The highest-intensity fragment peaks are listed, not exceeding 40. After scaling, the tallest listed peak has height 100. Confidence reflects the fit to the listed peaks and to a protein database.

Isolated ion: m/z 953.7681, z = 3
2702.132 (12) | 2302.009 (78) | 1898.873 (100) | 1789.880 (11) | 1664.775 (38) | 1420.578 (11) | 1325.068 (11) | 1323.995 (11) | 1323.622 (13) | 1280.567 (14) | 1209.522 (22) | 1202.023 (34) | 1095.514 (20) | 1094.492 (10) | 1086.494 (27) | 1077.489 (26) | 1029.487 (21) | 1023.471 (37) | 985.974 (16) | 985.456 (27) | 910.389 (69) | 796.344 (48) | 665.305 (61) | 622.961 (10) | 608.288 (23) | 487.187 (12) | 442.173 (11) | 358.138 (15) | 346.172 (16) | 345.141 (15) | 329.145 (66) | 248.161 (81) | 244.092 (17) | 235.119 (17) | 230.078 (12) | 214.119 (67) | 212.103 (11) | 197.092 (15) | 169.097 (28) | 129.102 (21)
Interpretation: VNDQTMNSAPHPSSLADALNMGSSADTK
Certainty: secure, 99%
Mods: none
Mass error: +0.5 ppm
Intensity explained: 80%
Cleavages seen: 16 of 27
Protein: VASt domain-containing protein (Tb11.01.7530, Q381J9)
Location: 289-316
Peak annotations: [(129.102, "y1-H2O+"), (169.097, "internal AP"), (197.092, "b2-NH3+"), (214.119, "b2+"), (230.078, "internal ND"), (235.119, "internal PH"), (244.092, "internal DQ"), (248.161, "y2+"), (329.145, "b3+"), (345.141, "internal DQT"), (608.288, "y6+"), (665.305, "y7+"), (796.344, "y8+"), (910.389, "y9+"), (985.456, "y20++"), (1023.471, "y10+"), (1077.489, "y11-NH3+"), (1094.492, "y11+"), (1202.023, "y24++"), (1209.522, "y12+"), (1280.567, "y13+"), (1664.775, "y17+"), (1898.873, "y19+"), (2302.009, "y23+")]

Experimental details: The specimen is from Trypanosoma brucei. Protease for the digest: trypsin. The mass spectrometer used for acquisition was Q Exactive. These are deconvoluted peaks, so an ion of higher charge, the precursor included, can appear at its 1+ m/z.